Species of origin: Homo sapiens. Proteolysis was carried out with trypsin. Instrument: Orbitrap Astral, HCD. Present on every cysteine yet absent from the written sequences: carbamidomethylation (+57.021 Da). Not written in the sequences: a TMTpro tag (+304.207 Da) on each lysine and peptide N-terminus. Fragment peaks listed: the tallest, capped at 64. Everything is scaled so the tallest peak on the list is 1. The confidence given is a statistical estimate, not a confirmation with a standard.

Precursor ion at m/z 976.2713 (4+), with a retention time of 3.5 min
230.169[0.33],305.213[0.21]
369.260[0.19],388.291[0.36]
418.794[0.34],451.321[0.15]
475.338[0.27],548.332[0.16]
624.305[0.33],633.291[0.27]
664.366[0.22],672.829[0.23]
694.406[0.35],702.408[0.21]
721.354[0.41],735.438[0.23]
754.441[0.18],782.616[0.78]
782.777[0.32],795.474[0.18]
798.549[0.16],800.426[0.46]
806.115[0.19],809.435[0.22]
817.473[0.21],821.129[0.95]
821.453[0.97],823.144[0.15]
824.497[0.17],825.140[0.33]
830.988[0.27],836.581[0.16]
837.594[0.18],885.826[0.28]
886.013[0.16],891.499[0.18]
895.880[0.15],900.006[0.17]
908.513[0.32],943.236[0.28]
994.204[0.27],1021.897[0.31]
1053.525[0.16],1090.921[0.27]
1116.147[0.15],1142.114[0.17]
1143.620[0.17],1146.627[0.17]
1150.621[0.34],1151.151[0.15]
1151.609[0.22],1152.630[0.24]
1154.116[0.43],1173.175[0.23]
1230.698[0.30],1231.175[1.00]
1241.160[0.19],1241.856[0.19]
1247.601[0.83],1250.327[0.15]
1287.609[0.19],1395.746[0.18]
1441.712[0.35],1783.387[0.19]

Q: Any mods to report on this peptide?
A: No, nothing to report.

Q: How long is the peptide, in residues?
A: 22 residues.

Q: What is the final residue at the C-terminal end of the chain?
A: Residue: lysine (K).

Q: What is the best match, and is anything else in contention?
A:
* KVIQWCTHHKDDPPPPEDDENK: near certain, 99%

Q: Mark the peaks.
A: 305.213 -> intact tag | 369.260 -> b1(2+) | 418.794 -> b2(2+) | 451.321 -> y1 | 475.338 -> b3(2+) | 548.332 -> y2-17 | 624.305 -> y8(2+) | 672.829 -> y9(2+) | 694.406 -> y3 | 721.354 -> y10(2+) | 754.441 -> b7-17(2+) | 782.777 -> b11(3+) | 809.435 -> y4 | 821.129 -> b12(3+) | 836.581 -> b2 | 885.826 -> b14(3+) | 891.499 -> b9-17(2+) | 900.006 -> b9(2+) | 1116.147 -> b10(2+) | 1231.175 -> b12(2+) | 1247.601 -> y8 | 1441.712 -> y10

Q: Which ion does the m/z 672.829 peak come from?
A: The ion observed at m/z 672.829 is y9(2+). It represents the last 9 residues (PPPEDDENK), charge 2+.